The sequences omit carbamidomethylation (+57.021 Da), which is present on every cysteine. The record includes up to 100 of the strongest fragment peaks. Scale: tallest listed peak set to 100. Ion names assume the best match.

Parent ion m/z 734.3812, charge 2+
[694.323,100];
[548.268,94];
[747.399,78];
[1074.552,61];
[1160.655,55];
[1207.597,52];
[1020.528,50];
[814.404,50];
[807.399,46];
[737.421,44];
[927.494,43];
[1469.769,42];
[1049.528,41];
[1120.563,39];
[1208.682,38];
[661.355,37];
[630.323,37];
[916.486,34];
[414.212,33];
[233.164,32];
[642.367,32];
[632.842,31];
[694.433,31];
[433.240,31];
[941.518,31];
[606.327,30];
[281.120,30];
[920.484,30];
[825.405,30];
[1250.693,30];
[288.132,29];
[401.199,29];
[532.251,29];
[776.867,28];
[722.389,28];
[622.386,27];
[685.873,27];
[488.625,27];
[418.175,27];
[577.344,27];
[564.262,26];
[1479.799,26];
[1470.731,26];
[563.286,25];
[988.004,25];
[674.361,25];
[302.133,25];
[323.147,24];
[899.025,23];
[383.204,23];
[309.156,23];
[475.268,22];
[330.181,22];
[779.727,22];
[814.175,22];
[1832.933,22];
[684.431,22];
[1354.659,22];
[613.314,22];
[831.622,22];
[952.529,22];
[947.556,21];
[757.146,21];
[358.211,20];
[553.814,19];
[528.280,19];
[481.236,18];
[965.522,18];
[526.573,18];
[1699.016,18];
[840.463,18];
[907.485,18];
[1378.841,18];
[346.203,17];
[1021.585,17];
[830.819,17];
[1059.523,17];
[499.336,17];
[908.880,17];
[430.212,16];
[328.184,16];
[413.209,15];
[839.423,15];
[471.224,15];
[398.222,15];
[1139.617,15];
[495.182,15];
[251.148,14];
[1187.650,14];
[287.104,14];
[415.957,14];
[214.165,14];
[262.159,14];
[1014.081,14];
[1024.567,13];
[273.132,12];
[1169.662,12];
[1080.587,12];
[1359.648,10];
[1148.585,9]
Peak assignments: {"y5": 694.323, "b5": 548.268, "b9": 1074.552, "y10": 1207.597, "y6": 807.399, "y8": 1049.528, "y9": 1120.563, "b6": 661.355, "internal-IYH": 414.212, "a2": 233.164, "y7": 920.484, "internal-SAEI": 401.199, "b3-H2O": 330.181, "y11": 1354.659, "b10": 1187.650}
First choice: IFSAEIIYHLFD
P(correct): 0.99
Competing matches: none
Modified residues: none | Molecular formula: C72H102N14O19 | Bond coverage: 9 of 11 | Species: Mus musculus | Order taken from the database: Y8-H9, F11-D12

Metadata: Organism of origin: Mus musculus. Recorded for this sample: treatment: proximity-dependent biotinylation of Lima1 interactors; extract: anti-biotin antibody enrichment of biotinylated peptides. The digesting enzyme was trypsin. Mass spectrometer: timsTOF Pro. These are deconvoluted peaks, so an ion of higher charge, the precursor included, can appear at its 1+ m/z.